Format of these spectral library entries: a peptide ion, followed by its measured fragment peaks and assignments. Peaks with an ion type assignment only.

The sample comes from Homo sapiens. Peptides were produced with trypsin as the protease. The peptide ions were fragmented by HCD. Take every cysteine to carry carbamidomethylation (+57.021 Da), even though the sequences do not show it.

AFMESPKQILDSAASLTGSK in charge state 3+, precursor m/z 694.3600
101.07 ... 86 <imm(Q)>, 102.05 ... 109 <imm(E)>, 104.05 ... 219 <imm(M)>
120.08 ... 999 <imm(F)>, 129.10 ... 295 <y1-H2O>, 130.09 ... 66 <y1-NH3>
147.11 ... 113 <y1>, 159.08 ... 68 <internal SA>, 173.13 ... 125 <internal SL-CO>
183.11 ... 65 <internal SL-H2O>, 191.12 ... 465 <a2>, 201.12 ... 230 <internal SL>
219.11 ... 316 <b2>, 226.15 ... 135 <internal PK>, 229.12 ... 100 <internal LD>
233.09 ... 55 <internal ME-CO>, 261.09 ... 90 <internal ME>, 291.17 ... 103 <y3>
387.19 ... 63 <b7-H2O²⁺>, 392.21 ... 165 <y4>, 467.30 ... 54 <internal PKQI>
505.30 ... 62 <y5>, 592.33 ... 198 <y6>, 663.37 ... 350 <y7>
734.40 ... 155 <y8>, 758.43 ... 74 <y15²⁺>, 801.94 ... 58 <y16²⁺>
803.41 ... 188 <y9-H2O>, 821.43 ... 194 <y9>, 919.43 ... 207 <b8>
931.98 ... 100 <y18²⁺>, 936.46 ... 329 <y10>, 1032.51 ... 185 <b9>
1049.54 ... 115 <y11>, 1162.63 ... 53 <y12>
Reliability: highly likely, 90%

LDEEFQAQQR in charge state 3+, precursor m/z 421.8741
120.08 ... 798 <imm(F)>, 175.12 ... 272 <y1>, 201.12 ... 92 <a2>
229.12 ... 280 <b2>, 245.08 ... 78 <internal DE>, 259.09 ... 101 <internal EE>
286.15 ... 82 <y2-NH3>, 303.18 ... 290 <y2>, 358.16 ... 222 <b3>
374.12 ... 80 <internal DEE>, 413.23 ... 81 <y3-H2O>, 431.24 ... 400 <y3>
487.21 ... 246 <b4>, 502.28 ... 999 <y4>, 521.19 ... 77 <internal DEEF>
613.32 ... 432 <y5-NH3>
Reliability: almost certain, 99%

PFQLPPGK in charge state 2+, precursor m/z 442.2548
120.08 ... 52 <imm(F)>, 129.10 ... 57 <y1-H2O>, 147.11 ... 20 <y1>
204.13 ... 62 <y2>, 211.14 ... 36 <internal LP>, 217.13 ... 657 <a2>
245.13 ... 233 <b2>, 276.13 ... 45 <internal FQ>, 301.19 ... 225 <y3>
373.19 ... 357 <b3>, 380.23 ... 162 <y4-H2O>, 398.24 ... 999 <y4>
511.32 ... 132 <y5>, 622.36 ... 180 <y6-NH3>, 786.45 ... 64 <y7>
Reliability: almost certain, 99%

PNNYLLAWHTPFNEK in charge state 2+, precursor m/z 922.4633
110.07 ... 60 <imm(H)>, 129.10 ... 94 <y1-H2O>, 130.09 ... 53 <y1-NH3>
136.08 ... 92 <imm(Y)>, 147.11 ... 101 <y1>, 159.09 ... 55 <imm(W)>
184.11 ... 129 <a2>, 212.10 ... 489 <b2>, 229.09 ... 98 <internal NN>
239.11 ... 71 <internal HT>, 244.09 ... 57 <internal NE>, 250.12 ... 75 <internal NY-CO>
258.15 ... 75 <y2-H2O>, 278.11 ... 50 <internal NY>, 309.12 ... 62 <b3-NH3>
326.15 ... 643 <b3>, 359.17 ... 75 <internal PFN>, 373.17 ... 65 <y3-NH3>
390.20 ... 180 <y3>, 391.20 ... 70 <internal NYL>, 392.16 ... 105 <internal NNY>
395.18 ... 59 <internal AWH>, 425.19 ... 74 <internal WHT>, 461.21 ... 278 <a4>
472.18 ... 147 <b4-NH3>, 488.21 ... 167 <internal PFNE>, 489.21 ... 415 <b4>
496.23 ... 74 <internal AWHT>, 537.27 ... 76 <y4>, 574.30 ... 131 <a5>
585.27 ... 136 <b5-NH3>, 602.29 ... 96 <b5>, 616.31 ... 54 <y5-H2O>
634.32 ... 999 <y5>, 687.39 ... 55 <a6>, 715.38 ... 61 <b6>
717.36 ... 71 <y6-H2O>, 735.37 ... 344 <y6>, 769.39 ... 55 <b7-NH3>
854.42 ... 94 <y7-H2O>, 872.43 ... 195 <y7>, 1040.50 ... 52 <y8-H2O>
1058.51 ... 125 <y8>, 1109.56 ... 53 <b9>, 1129.54 ... 140 <y9>
1224.63 ... 77 <y10-H2O>, 1242.63 ... 134 <y10>, 1355.71 ... 97 <y11>
Reliability: almost certain, 99%

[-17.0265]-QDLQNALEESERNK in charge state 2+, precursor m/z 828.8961
101.07 ... 168 <imm(Q)>, 129.10 ... 412 <y1-H2O>, 130.09 ... 98 <y1-NH3>
147.11 ... 234 <y1>, 242.15 ... 131 <internal LQ>, 243.11 ... 126 <internal QN>
261.16 ... 159 <y2>, 312.15 ... 184 <a3>, 340.15 ... 256 <b3>
357.18 ... 170 <internal DLQ>, 417.26 ... 183 <y3>, 468.21 ... 226 <b4>
582.25 ... 327 <b5>, 595.29 ... 164 <y10²⁺>, 633.33 ... 314 <y5>
636.27 ... 107 <b6-NH3>, 650.81 ... 119 <y11-NH3²⁺>, 653.29 ... 999 <b6>
659.32 ... 116 <y11²⁺>, 715.87 ... 137 <y12²⁺>, 744.37 ... 81 <y6-H2O>
745.35 ... 105 <y6-NH3>, 762.37 ... 444 <y6>, 766.38 ... 84 <b7>
819.89 ... 113 <precursor-H2O²⁺>, 820.38 ... 401 <precursor-NH3²⁺>, 873.41 ... 139 <y7-H2O>
891.42 ... 604 <y7>, 1004.50 ... 622 <y8>, 1075.53 ... 311 <y9>
1093.48 ... 88 <b10-H2O>, 1172.56 ... 149 <y10-NH3>, 1189.58 ... 311 <y10>
Reliability: almost certain, 99%

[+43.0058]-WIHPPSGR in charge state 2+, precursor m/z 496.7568
110.07 ... 517 <imm(H)>, 112.09 ... 11 <imm(R-NH3)>, 158.09 ... 10 <y1-NH3>
159.09 ... 45 <imm(W)>, 175.12 ... 49 <y1>, 202.10 ... 32 <a1>
223.16 ... 26 <internal IH-CO>, 230.09 ... 184 <b1>, 235.12 ... 35 <internal HP>
251.15 ... 54 <internal IH>, 257.14 ... 149 <y5²⁺>, 316.67 ... 42 <y6-H2O²⁺>
325.67 ... 199 <y6²⁺>, 343.18 ... 25 <b2>, 382.21 ... 14 <y7²⁺>
399.20 ... 11 <y4-NH3>, 416.23 ... 114 <y4>, 452.24 ... 14 <a3>
480.24 ... 34 <b3>, 488.24 ... 12 <precursor-NH3²⁺>, 513.28 ... 999 <y5>
632.32 ... 15 <y6-H2O>, 633.32 ... 14 <y6-NH3>, 650.34 ... 202 <y6>
763.42 ... 27 <y7>
Reliability: almost certain, 99%